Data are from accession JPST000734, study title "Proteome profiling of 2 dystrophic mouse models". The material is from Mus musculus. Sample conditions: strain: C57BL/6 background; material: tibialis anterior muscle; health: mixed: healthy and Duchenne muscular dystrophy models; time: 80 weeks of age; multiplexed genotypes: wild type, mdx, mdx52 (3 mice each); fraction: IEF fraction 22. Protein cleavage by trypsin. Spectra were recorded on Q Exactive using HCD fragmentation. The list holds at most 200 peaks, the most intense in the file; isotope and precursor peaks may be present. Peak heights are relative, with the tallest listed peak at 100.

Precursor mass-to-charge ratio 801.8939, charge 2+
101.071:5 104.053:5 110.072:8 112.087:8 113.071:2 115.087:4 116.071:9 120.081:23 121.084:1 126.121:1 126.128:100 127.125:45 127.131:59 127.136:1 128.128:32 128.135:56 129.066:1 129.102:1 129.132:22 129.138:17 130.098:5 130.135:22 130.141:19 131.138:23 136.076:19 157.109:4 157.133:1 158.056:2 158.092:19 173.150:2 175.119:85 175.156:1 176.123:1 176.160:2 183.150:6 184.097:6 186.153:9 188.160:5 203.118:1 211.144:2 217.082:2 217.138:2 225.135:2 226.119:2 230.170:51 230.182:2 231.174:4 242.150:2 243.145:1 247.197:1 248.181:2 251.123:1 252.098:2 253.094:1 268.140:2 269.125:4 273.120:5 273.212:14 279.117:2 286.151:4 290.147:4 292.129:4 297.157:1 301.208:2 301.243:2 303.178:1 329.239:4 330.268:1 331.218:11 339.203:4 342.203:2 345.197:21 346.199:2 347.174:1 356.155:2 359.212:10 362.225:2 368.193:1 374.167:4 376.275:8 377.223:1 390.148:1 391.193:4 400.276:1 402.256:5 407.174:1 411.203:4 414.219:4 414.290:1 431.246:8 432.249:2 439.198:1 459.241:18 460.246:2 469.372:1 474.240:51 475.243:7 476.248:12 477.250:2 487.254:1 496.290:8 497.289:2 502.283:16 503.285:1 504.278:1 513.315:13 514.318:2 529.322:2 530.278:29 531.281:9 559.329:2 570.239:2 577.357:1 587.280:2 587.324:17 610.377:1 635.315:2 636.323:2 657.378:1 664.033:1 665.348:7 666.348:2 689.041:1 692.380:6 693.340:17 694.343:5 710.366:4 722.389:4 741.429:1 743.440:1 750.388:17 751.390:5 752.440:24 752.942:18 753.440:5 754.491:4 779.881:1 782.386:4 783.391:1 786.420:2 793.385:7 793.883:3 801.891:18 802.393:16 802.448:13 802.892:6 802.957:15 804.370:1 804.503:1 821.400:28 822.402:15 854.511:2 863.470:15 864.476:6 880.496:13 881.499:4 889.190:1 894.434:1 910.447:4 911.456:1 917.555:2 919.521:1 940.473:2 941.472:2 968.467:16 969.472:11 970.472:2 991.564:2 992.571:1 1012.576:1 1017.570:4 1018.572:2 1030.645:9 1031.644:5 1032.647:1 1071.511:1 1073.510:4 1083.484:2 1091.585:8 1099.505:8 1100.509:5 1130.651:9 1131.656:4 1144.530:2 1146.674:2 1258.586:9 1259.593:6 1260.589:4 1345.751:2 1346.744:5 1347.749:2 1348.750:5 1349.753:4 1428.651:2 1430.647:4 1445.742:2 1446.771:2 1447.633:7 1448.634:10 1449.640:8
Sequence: (tmt)-DNAYQFMLTDR [very high]
Mods: a TMT 6/10/11-plex tag on the N-terminus; Error: +1.3 ppm; Intensity explained: 63%; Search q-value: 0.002; Neutral mass: 1601.773 Da
Assignments: imm. Q at 101.07, imm. M at 104.05, imm. R-NH3 at 112.09, imm. F at 120.08, imm. F M+1 at 121.08, reporter ion at 126.12, reporter ion at 126.13, reporter ion at 127.13, reporter ion at 127.13, reporter ion at 127.14, reporter ion at 128.13, reporter ion at 128.14, reporter ion at 129.13, reporter ion at 129.14, reporter ion at 130.14, reporter ion at 130.14, reporter ion at 131.14, imm. Y at 136.08, y(1)-H2O at 157.11, y(1)-NH3 at 158.09, y(1) at 175.12, y(1) M+1 at 176.12, internal-TD at 217.08, tag ion at 230.17, tag ion M+1 at 231.17, internal-FM-CO at 251.12, y(2)-NH3 at 273.12, internal-FM at 279.12, y(2) at 290.15, internal-YQ at 292.13, b(1) at 345.20, b(1) M+1 at 346.20, y(3)-NH3 at 374.17, y(3) at 391.19, internal-QFM at 407.17, a(2) at 431.25, a(2) M+1 at 432.25, internal-YQF at 439.20, b(2) at 459.24, b(2) M+1 at 460.25, y(4)-NH3 at 487.25, a(3) at 502.28, a(3) M+1 at 503.29, y(4) at 504.28, b(3) at 530.28, b(3) M+1 at 531.28, internal-YQFM at 570.24, y(5) at 635.32, y(5) M+1 at 636.32, a(4) at 665.35, a(4) M+1 at 666.35, b(4) at 693.34, b(4) M+1 at 694.34, y(6) at 782.39, y(6) M+1 at 783.39, prec-NH3(2+) at 793.39, prec-NH3(2+) M+1 at 793.88, prec(2+) at 801.89, prec(2+) M+1 at 802.39, prec(2+) M+2 at 802.89, b(5)-NH3 at 804.37, b(5) at 821.40, b(5) M+1 at 822.40, y(7) at 910.45, y(7) M+1 at 911.46, a(6) at 940.47, a(6) M+1 at 941.47, b(6) at 968.47, b(6) M+1 at 969.47, b(6) M+2 at 970.47, a(7) at 1071.51, y(8) at 1073.51, b(7) at 1099.51, b(7) M+1 at 1100.51, y(10) at 1258.59, y(10) M+1 at 1259.59, y(10) M+2 at 1260.59